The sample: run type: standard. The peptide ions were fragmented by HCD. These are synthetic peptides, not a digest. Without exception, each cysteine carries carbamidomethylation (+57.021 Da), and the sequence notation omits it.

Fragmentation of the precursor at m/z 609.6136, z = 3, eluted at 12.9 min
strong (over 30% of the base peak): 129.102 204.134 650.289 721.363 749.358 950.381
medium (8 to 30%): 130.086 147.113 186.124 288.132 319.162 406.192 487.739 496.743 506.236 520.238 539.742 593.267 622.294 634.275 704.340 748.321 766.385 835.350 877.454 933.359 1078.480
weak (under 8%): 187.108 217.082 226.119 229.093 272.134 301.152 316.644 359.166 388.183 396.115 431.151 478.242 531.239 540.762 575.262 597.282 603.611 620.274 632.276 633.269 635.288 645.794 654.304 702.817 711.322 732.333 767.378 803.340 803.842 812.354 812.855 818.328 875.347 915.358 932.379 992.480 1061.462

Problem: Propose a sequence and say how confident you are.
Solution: RDSFSGVKDSNNNSDGK - firm

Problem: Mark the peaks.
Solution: 147.11 [y1]; 204.13 [y2]; 319.16 [y3]; 406.19 [y4]; 520.24 [y5]; 634.28 [y6]; 748.32 [y7]; 835.35 [y8]; 950.38 [y9]; 1078.48 [y10]; 539.74 [y10++]; 272.13 [b2]; 359.17 [b3]; 506.24 [b4]; 593.27 [b5]; 650.29 [b6]; 749.36 [b7]; 877.45 [b8]; 992.48 [b9]; 496.74 [b9++]; 597.28 [b11++]; 654.30 [b12++]; 711.32 [b13++]; 812.35 [b15++]; 129.10 [y1-H2O]; 130.09 [y1-NH3]; 186.12 [y2-H2O]; 187.11 [y2-NH3]; 301.15 [y3-H2O]; 388.18 [y4-H2O]; 818.33 [y8-NH3]; 932.38 [y9-H2O]; 933.36 [y9-NH3]; 1061.46 [y10-NH3]; 575.26 [b5-H2O]; 288.13 [b5-H2O++]; 632.28 [b6-H2O]; 633.27 [b6-NH3]; 316.64 [b6-H2O++]; 732.33 [b7-NH3]; 487.74 [b9-H2O++]; 645.79 [b12-NH3++]; 702.82 [b13-NH3++]; 803.34 [b15-H2O++]; 803.84 [b15-NH3++]; 478.24 [a4]; 622.29 [a6]; 721.36 [a7]; 603.61 [precursor-H2O+++]; 229.09 [int NN]; 431.15 [int DSNN]; 812.86 [b15++ M+1]

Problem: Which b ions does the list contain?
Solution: b2, b3, b4, b5, b6, b7, b8, b9, b11, b12, b13 and b15.

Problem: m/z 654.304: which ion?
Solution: m/z 654.304 is identified as b12++, representing the first 12 residues (RDSFSGVKDSNN), charge 2+.

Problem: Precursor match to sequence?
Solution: The error is -0.1 ppm, given a calculated m/z of 609.6136.

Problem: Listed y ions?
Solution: y1, y2, y3, y4, y5, y6, y7, y8, y9 and y10.